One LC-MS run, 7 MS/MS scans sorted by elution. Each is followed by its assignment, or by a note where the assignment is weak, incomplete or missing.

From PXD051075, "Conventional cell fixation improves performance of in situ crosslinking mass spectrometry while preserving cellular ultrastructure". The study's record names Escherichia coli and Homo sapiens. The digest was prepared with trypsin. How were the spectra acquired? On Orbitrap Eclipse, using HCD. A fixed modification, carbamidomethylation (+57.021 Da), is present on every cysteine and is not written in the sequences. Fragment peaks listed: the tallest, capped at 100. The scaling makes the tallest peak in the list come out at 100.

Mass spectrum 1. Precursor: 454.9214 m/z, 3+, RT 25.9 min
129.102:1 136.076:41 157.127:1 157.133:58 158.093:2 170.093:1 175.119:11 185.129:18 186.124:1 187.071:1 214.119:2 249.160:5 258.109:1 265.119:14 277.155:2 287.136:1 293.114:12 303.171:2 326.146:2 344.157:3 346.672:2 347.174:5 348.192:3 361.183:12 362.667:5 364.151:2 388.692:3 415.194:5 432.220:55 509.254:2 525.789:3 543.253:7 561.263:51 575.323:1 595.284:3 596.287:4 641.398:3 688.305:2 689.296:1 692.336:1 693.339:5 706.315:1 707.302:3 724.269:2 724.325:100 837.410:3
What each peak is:
m/z 129.102: y_1-H2O
m/z 186.124: a_2
m/z 214.119: b_2
m/z 525.789: y_10^2
m/z 575.323: y_11^2
m/z 641.398: y_5
Potential peptides:
1. VNVGAGSHPNK(+56.03)VK [30%]
2. VNVGAGSHPNKVK(+56.03) [10%]
Same sequence; the site is what is uncertain.

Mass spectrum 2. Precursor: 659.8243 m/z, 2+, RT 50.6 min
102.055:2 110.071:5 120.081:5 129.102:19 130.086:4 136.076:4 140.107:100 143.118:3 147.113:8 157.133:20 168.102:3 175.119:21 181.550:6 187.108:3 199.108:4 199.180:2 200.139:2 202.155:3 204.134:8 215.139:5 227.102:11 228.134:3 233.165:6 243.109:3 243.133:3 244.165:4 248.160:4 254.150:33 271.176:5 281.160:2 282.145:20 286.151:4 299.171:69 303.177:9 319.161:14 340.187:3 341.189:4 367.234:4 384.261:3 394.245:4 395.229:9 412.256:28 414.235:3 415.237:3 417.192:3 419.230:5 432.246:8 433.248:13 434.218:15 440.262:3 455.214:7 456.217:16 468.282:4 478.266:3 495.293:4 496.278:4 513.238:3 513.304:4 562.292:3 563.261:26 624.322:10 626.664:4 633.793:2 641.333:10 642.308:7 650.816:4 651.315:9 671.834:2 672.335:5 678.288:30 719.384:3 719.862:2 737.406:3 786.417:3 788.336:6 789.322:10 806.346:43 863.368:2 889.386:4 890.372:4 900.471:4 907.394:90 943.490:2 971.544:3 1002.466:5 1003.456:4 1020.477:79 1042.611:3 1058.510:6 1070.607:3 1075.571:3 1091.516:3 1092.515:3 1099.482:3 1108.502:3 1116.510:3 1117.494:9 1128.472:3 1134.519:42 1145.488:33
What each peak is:
m/z 102.055: imm(E)
m/z 157.133: a_1
m/z 175.119: y_1
m/z 200.139: internal-NL-CO
m/z 215.139: internal-LT
m/z 228.134: internal-NL
m/z 271.176: a_2
m/z 281.160: b_2-H2O
m/z 282.145: b_2-NH3
m/z 286.151: y_2-NH3
m/z 299.171: b_2
m/z 303.177: y_2
m/z 384.261: a_3
m/z 394.245: b_3-H2O
m/z 395.229: b_3-NH3
m/z 412.256: b_3
m/z 417.192: y_3-NH3
m/z 434.218: y_3
m/z 495.293: b_4-H2O
m/z 496.278: b_4-NH3
m/z 513.304: b_4
m/z 563.261: y_4
m/z 650.816: precursor-H2O^2
m/z 651.315: precursor-NH3^2
m/z 678.288: y_5
m/z 788.336: y_6-H2O
m/z 789.322: y_6-NH3
m/z 806.346: y_6
m/z 889.386: y_7-H2O
m/z 890.372: y_7-NH3
m/z 907.394: y_7
m/z 1002.466: y_8-H2O
m/z 1003.456: y_8-NH3
m/z 1020.477: y_8
m/z 1116.510: y_9-H2O
m/z 1117.494: y_9-NH3
m/z 1134.519: y_9
Potential peptides:
1. K(+56.03)NLTQDEMQR [90%]
Cleavages seen: 9 of 9

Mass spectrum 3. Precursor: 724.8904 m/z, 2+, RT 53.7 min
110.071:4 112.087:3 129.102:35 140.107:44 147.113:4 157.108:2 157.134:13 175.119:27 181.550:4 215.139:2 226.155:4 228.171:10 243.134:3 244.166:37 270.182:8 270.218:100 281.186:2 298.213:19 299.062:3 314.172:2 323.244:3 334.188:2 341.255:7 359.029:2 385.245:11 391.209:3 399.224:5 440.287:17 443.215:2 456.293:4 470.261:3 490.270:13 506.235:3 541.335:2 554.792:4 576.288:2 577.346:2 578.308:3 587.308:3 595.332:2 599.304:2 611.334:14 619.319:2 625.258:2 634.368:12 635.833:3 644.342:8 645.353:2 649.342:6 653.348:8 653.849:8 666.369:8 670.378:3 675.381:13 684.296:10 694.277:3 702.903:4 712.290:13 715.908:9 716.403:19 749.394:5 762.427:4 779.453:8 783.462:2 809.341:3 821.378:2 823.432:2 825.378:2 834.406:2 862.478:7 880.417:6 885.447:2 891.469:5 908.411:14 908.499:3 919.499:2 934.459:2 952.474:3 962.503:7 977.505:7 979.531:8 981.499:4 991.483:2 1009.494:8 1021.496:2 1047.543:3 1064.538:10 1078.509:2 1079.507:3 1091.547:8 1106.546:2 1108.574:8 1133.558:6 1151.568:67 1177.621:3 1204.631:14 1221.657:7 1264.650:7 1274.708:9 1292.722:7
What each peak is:
m/z 110.071: imm(H)
m/z 129.102: y_1-H2O
m/z 147.113: y_1
m/z 157.134: a_1
m/z 226.155: y_2-H2O
m/z 244.166: y_2
m/z 270.218: a_2
m/z 281.186: b_2-NH3
m/z 298.213: b_2
m/z 334.188: internal-HPV
m/z 385.245: b_3
m/z 391.209: internal-GHPV
m/z 440.287: y_4
m/z 576.288: y_11^2
m/z 577.346: y_5
m/z 587.308: b_5
m/z 634.368: y_6
m/z 749.394: y_7
m/z 862.478: y_8
m/z 977.505: y_9
m/z 981.499: a_9
m/z 991.483: b_9-H2O
m/z 1009.494: b_9
m/z 1064.538: y_10
m/z 1106.546: b_10
m/z 1133.558: y_11-H2O
m/z 1151.568: y_11
m/z 1264.650: y_12
Potential peptides:
1. K(+56.03)ISSDLDGHPVPK [90%]
Cleavages seen: 12 of 12

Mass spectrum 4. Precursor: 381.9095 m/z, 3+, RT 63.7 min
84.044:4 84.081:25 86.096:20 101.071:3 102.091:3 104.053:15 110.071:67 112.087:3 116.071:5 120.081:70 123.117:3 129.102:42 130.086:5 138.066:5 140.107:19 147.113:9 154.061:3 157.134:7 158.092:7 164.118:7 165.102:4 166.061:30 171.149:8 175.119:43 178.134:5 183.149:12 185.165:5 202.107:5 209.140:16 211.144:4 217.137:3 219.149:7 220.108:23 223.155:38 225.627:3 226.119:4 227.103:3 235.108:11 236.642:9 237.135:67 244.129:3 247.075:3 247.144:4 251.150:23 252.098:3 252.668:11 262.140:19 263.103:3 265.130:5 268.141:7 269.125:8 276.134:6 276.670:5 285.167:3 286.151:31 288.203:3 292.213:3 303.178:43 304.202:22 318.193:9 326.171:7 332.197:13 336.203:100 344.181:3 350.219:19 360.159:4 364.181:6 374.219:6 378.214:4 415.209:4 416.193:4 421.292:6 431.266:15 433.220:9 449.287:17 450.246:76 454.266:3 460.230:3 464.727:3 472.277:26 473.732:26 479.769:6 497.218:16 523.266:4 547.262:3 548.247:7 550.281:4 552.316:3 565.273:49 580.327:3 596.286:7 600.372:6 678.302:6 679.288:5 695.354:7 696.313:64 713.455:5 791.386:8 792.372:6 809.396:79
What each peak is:
m/z 84.081: imm(K-NH3)
m/z 86.096: imm(L/I)
m/z 120.081: imm(F)
m/z 129.102: y_1-H2O
m/z 130.086: y_1-NH3
m/z 147.113: y_1
m/z 157.134: a_1
m/z 236.642: y_4^2
m/z 244.129: y_2-H2O
m/z 262.140: y_2
m/z 304.202: a_2
m/z 332.197: b_2
m/z 431.266: b_3
m/z 454.266: y_4-H2O
m/z 472.277: y_4
m/z 600.372: y_5
m/z 713.455: y_6
Potential peptides:
1. K(+56.03)FVIKPIDK [75%]

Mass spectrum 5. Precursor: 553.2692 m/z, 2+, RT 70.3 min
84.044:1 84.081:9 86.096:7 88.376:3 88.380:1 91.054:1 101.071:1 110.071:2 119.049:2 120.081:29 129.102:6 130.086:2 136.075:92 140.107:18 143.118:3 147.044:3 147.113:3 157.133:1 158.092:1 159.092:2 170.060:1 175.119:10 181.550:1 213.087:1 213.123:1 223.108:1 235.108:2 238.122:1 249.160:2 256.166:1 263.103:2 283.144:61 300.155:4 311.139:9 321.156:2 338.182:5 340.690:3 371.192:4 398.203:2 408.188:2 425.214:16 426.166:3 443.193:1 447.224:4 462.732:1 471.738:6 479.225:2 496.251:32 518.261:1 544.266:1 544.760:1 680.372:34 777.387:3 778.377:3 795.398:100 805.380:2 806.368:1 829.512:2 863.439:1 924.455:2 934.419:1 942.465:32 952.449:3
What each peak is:
m/z 120.081: imm(F)
m/z 136.075: imm(Y)
m/z 158.092: y_1-NH3
m/z 175.119: y_1
m/z 235.108: internal-FD-CO
m/z 256.166: internal-K(+56.03)A
m/z 263.103: internal-FD
m/z 283.144: a_2
m/z 300.155: internal-DK(+56.03)
m/z 311.139: b_2
m/z 321.156: y_2-NH3
m/z 338.182: y_2
m/z 340.690: y_5^2
m/z 371.192: internal-DK(+56.03)A
m/z 398.203: y_6^2
m/z 408.188: y_3-NH3
m/z 425.214: y_3
m/z 426.166: b_3
m/z 447.224: internal-FDK(+56.03)
m/z 462.732: y_7-H2O^2
m/z 471.738: y_7^2
m/z 479.225: y_4-NH3
m/z 496.251: y_4
m/z 518.261: internal-FDK(+56.03)A
m/z 544.266: precursor-H2O^2
m/z 544.760: precursor-NH3^2
m/z 680.372: y_5
m/z 777.387: y_6-H2O
m/z 778.377: y_6-NH3
m/z 795.398: y_6
m/z 924.455: y_7-H2O
m/z 942.465: y_7
Potential peptides:
1. YFDK(+56.03)ASYR [90%]
Cleavages seen: 7 of 7

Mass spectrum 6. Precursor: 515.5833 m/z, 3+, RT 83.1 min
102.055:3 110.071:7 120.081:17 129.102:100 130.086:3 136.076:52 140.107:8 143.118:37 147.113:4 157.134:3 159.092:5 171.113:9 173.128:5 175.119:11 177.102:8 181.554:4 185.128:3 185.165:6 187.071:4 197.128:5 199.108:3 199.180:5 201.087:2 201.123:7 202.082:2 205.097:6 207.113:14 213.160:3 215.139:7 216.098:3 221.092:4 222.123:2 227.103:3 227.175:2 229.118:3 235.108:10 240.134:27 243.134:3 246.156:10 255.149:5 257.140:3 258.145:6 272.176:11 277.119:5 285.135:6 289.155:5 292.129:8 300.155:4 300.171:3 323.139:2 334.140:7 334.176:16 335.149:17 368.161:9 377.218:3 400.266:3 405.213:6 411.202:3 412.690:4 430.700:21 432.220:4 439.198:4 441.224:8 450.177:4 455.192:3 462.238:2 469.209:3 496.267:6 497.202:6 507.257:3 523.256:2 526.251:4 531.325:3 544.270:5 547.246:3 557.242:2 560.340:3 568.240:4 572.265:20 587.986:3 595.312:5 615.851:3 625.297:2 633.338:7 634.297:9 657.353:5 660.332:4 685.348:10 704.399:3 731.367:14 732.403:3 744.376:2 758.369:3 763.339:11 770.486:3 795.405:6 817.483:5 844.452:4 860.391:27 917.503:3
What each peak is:
m/z 102.055: imm(E)
m/z 110.071: imm(H)
m/z 120.081: imm(F)
m/z 175.119: y_1
m/z 257.140: a_2
m/z 285.135: b_2
m/z 334.176: b_6-H2O^2
m/z 335.149: y_2
m/z 430.700: y_6^2
m/z 441.224: b_4
m/z 450.177: y_3
m/z 526.251: internal-PEK(+56.03)D
m/z 544.270: a_5
m/z 572.265: b_5
m/z 634.297: y_4
m/z 657.353: a_6
m/z 685.348: b_6
m/z 763.339: y_5
m/z 860.391: y_6
Potential peptides:
1. HFVGMLPEK(+56.03)DCR [90%]
Cleavages seen: 9 of 11

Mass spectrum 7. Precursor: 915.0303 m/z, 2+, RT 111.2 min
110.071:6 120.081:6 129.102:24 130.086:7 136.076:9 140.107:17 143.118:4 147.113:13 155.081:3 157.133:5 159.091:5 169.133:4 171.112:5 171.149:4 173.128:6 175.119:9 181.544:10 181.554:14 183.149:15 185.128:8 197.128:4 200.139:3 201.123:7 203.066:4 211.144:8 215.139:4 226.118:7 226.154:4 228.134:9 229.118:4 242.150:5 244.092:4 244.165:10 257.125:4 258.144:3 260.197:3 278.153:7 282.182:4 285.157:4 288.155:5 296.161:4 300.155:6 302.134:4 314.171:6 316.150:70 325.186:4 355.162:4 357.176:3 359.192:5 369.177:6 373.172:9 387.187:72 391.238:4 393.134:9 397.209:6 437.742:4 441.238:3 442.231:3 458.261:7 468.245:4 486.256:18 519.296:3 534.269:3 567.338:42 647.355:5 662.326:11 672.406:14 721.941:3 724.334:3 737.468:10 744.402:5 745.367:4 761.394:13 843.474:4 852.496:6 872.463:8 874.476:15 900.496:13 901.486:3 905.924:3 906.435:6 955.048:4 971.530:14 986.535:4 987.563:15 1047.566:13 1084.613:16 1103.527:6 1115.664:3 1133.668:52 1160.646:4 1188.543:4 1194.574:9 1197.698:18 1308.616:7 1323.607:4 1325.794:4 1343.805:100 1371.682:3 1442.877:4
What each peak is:
m/z 110.071: imm(H)
m/z 129.102: y_1-H2O
m/z 130.086: y_1-NH3
m/z 143.118: internal-AV-CO
m/z 147.113: y_1
m/z 157.133: internal-IA-CO
m/z 169.133: internal-VP-CO
m/z 171.112: internal-AV
m/z 183.149: internal-PI-CO
m/z 185.128: internal-IA
m/z 197.128: internal-VP
m/z 200.139: internal-QV-CO
m/z 201.123: internal-DI-CO
m/z 203.066: b_2
m/z 211.144: internal-PI
m/z 228.134: internal-QV
m/z 229.118: internal-DI
m/z 260.197: y_2
m/z 282.182: internal-PK(+56.03)
m/z 288.155: a_3
m/z 300.155: internal-K(+56.03)D
m/z 316.150: b_3
m/z 359.192: a_4
m/z 369.177: b_4-H2O
m/z 387.187: b_4
m/z 397.209: internal-PK(+56.03)D
m/z 458.261: a_5
m/z 468.245: b_5-H2O
m/z 486.256: b_5
m/z 534.269: internal-PK(+56.03)DH
m/z 567.338: y_9^2
m/z 662.326: internal-PK(+56.03)DHQ
m/z 672.406: y_11^2
m/z 721.941: y_12^2
m/z 737.468: y_6
m/z 744.402: internal-PIPK(+56.03)DH
m/z 761.394: internal-PK(+56.03)DHQV
m/z 852.496: y_7
m/z 1115.664: y_9-H2O
m/z 1133.668: y_9
m/z 1325.794: y_11-H2O
m/z 1343.805: y_11
m/z 1442.877: y_12
Potential peptides:
1. SDIAVPIPK(+56.03)DHQVLIK [90%]
Cleavages seen: 9 of 15